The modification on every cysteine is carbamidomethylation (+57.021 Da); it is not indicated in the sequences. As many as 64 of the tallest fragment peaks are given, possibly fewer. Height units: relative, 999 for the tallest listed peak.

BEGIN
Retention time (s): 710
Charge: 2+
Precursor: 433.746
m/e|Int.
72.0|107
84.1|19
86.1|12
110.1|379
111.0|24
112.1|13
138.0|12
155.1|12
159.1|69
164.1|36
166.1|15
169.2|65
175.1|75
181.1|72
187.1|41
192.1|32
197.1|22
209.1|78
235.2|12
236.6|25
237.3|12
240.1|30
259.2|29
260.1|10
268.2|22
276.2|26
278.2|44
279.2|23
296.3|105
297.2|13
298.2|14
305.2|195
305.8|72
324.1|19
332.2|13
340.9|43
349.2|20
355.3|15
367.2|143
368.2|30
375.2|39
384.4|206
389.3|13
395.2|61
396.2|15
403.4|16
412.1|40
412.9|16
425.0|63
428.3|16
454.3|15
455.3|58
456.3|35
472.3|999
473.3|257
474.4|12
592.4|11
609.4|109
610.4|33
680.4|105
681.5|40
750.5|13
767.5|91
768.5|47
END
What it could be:
* VSAHPVTR (confident, 99%)
PTMs: none
Formula: C37H63N13O11
Theoretical neutral mass: 865.4770 Da
Intensity explained: 76%
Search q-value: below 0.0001
Protein match: Uncharacterized protein (TGME49_244470, S8GFE9)
Residues: 214-221
Taxon: Toxoplasma gondii
Precursor neutral mass: 865.477 Da
Order not fixed by the main ion series: none
Peak annotations: 110.1 -> imm H, 159.1 -> a2, 169.2 -> b2-H2O, 175.1 -> y1, 187.1 -> b2, 240.1 -> b3-H2O, 259.2 -> y2-NH3, 276.2 -> y2, 296.3 -> b6++ or y5-H2O++, 305.2 -> y5++, 340.9 -> y6++, 367.2 -> a4, 375.2 -> y3, 384.4 -> y7++, 395.2 -> b4, 396.2 -> b4 isotope, 455.3 -> y4-NH3, 472.3 -> y4, 473.3 -> y4 isotope, 609.4 -> y5, 610.4 -> y5 isotope, 680.4 -> y6, 681.5 -> y6 isotope, 767.5 -> y7, 768.5 -> y7 isotope

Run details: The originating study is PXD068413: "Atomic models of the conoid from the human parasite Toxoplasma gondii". The biological material was derived from Toxoplasma gondii. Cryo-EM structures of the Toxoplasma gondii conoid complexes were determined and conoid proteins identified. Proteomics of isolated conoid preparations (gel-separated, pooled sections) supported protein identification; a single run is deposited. Peptides were generated by digestion with trypsin. Tandem mass spectra were obtained on Orbitrap Eclipse. Low-resolution MS/MS; allow 0.5 m/z on fragment masses.